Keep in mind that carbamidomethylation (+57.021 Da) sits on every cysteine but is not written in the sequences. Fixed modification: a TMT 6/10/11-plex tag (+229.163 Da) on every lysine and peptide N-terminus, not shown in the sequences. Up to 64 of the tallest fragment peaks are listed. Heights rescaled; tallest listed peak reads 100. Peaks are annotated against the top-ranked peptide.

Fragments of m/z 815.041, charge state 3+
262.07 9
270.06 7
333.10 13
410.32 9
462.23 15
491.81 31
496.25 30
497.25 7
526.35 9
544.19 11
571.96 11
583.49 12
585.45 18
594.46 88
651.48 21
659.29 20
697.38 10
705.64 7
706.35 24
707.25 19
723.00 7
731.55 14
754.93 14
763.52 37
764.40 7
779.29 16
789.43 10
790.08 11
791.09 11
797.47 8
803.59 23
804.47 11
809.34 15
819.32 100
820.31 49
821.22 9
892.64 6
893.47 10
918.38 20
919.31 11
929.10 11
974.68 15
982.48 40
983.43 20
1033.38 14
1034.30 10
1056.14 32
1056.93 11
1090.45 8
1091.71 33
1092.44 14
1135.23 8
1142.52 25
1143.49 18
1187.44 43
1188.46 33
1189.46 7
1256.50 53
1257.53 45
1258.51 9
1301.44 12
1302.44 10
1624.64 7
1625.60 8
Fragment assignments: y2+ +SR (262.07), y3+ +A (333.10), y4+ +Y (496.25), y5+ +Y (659.29), y6+ +C (819.32), y7+ +V (918.38), y8+ +D (1033.38), y9+ +G (1090.45), y10+ +P (1187.44), y10++ (594.46), y11+ +N (1301.44), y11++ (651.48), y12++ +C (731.55), y13+ +Y (1624.64), b2+ +TM (462.23), b4+ +PF (706.35), b6+ +LY (982.48), b6++ (491.81), b7+ +C (1142.52), b7++ (571.96), b8+ +N (1256.50), b10++ +PG (705.64), b11++ +D (763.52), b14++ +VCY (974.68), b15++ +Y (1056.14), b16++ +A (1091.71), b17++ +S (1135.23), y10-H2O++ (585.45), y12-NH3++ (723.00), y6++ or b5++ (410.32), prec-H2O+++ (809.34), y4+ iso1 (497.25), y6+ iso1 (820.31), y7+ iso1 (919.31), b6+ iso1 (983.43), y8+ iso1 (1034.30), b7+ iso1 (1143.49), y10+ iso1 (1188.46), b8+ iso1 (1257.53), y11+ iso1 (1302.44), y13+ iso1 (1625.60)
Assignment: TMPFLYCNPGDVCYYASR
Confidence in the match: very strong, 99%
PTMs: only the fixed ones
Calculated monoisotopic mass: 2442.1010 Da
Intensity explained: 79%
Taxon: Homo sapiens
Cleavage: one end was not made by the enzyme
Order not fixed by the main ion series: T1-M2, P3-F4

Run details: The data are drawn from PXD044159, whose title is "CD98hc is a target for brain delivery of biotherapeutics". Species of origin: Homo sapiens. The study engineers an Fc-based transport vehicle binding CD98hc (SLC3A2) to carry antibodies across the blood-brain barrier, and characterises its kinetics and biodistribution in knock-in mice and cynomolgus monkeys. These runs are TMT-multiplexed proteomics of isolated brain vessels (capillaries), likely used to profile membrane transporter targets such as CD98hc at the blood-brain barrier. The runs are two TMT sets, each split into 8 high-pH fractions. The digest was prepared with trypsin. The measurements used Orbitrap Fusion as the mass spectrometer and CID for fragmentation. Fragment tolerance: 0.5 m/z.